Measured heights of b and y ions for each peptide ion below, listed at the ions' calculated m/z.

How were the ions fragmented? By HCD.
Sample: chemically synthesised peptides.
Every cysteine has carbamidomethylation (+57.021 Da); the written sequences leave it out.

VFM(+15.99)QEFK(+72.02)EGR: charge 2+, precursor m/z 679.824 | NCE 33
175.12 ... 202 "y1"
232.14 ... 301 "y2"
247.14 ... 224 "b2"
354.69 ... 17 "y5^2"
361.18 ... 288 "y3"
394.18 ... 87 "b3"
483.24 ... 11 "y7^2"
522.24 ... 16 "b4"
556.76 ... 112 "y8^2"
561.30 ... 335 "y4"
630.29 ... 44 "y9^2"
651.28 ... 37 "b5"
708.37 ... 773 "y5"
837.41 ... 674 "y6"
965.47 ... 999 "y7"
1112.50 ... 311 "y8"
1259.57 ... 52 "y9"

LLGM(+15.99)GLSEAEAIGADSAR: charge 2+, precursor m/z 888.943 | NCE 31
175.12 ... 756 "y1"
227.18 ... 97 "b2"
246.16 ... 44 "y2"
284.20 ... 306 "b3"
333.19 ... 329 "y3"
431.23 ... 113 "b4"
445.22 ... 75 "y9^2"
448.22 ... 147 "y4"
488.25 ... 186 "b5"
519.25 ... 169 "y5"
576.27 ... 999 "y6"
601.34 ... 158 "b6"
645.32 ... 31 "y13^2"
688.37 ... 22 "b7"
689.36 ... 356 "y7"
760.39 ... 515 "y8"
775.86 ... 10 "y16^2"
817.41 ... 44 "b8"
960.47 ... 468 "y10"
1017.49 ... 13 "b10"
1089.52 ... 461 "y11"
1176.55 ... 894 "y12"
1289.63 ... 120 "y13"
1329.67 ... 30 "b14"
1346.65 ... 282 "y14"
1550.71 ... 18 "y16"

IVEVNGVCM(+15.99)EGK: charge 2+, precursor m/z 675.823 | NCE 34
147.11 ... 263 "y1"
204.13 ... 115 "y2"
213.16 ... 999 "b2"
333.18 ... 73 "y3"
342.20 ... 530 "b3"
441.27 ... 35 "b4"
480.21 ... 159 "y4"
796.33 ... 113 "y7"

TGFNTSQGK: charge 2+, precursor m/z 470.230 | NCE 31
147.11 ... 282 "y1"
159.08 ... 772 "b2"
204.13 ... 284 "y2"
306.14 ... 151 "b3"
317.66 ... 11 "y6^2"
332.19 ... 159 "y3"
391.20 ... 279 "y7^2"
419.22 ... 421 "y4"
419.71 ... 5 "y8^2"
520.27 ... 443 "y5"
521.24 ... 41 "b5"
634.32 ... 999 "y6"
781.38 ... 433 "y7"
793.35 ... 15 "b8"
838.41 ... 404 "y8"

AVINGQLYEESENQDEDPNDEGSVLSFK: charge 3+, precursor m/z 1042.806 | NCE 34
147.11 ... 590 "y1"
171.11 ... 209 "b2"
294.18 ... 335 "y2"
381.21 ... 764 "y3"
494.30 ... 373 "y4"
583.32 ... 264 "b6"
593.37 ... 204 "y5"
981.49 ... 326 "y9"
1095.53 ... 280 "y10"
1192.58 ... 999 "y11"